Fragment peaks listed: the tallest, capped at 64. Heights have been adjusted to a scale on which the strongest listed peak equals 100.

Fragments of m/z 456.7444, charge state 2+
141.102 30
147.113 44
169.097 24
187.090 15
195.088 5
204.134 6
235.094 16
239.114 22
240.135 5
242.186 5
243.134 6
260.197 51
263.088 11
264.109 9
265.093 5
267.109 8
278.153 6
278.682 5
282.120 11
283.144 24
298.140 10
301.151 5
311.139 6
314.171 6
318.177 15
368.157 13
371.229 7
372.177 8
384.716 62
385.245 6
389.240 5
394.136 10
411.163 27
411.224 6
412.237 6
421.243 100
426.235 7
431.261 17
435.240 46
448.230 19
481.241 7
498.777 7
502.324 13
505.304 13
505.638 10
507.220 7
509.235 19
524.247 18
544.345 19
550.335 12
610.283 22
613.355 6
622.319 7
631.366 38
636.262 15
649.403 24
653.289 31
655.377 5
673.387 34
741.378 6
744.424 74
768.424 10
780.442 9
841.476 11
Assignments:
147.113	y1 +K
260.197	y2 +I
389.240	y3 +E
502.324	y4 +I
631.366	y5 +E
768.424	y6 +H
384.716	y6^2+
282.120	b2 +(+43.01)-TH
411.163	b3 +E
524.247	b4 +I
653.289	b5 +E
242.186	y2-18
371.229	y3-18
613.355	y5-18
264.109	b2-18
448.230	precursor-17^2+
372.177	internal EIE
509.235	internal HEIE
Putative peptide: (+43.01)-THEIEIK
Match probability: 0.90
Mods: carbamylation on the N-terminus
Chemical formula: C39H65N11O14
Mass error: +3.3 ppm
Intensity explained: 35%
Backbone bonds with an ion: 6 of 6
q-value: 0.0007
Species: Homo sapiens
Neutral mass: 911.474 Da
Order not fixed by the main ion series: none

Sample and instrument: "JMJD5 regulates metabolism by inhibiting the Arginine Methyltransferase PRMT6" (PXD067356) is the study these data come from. Species in the dataset: Homo sapiens and Mus musculus. The sample: genotype: JMJD5 catalytically dead mutant. Enzyme: trypsin. Recorded with HCD fragmentation (instrument: Orbitrap Fusion Lumos).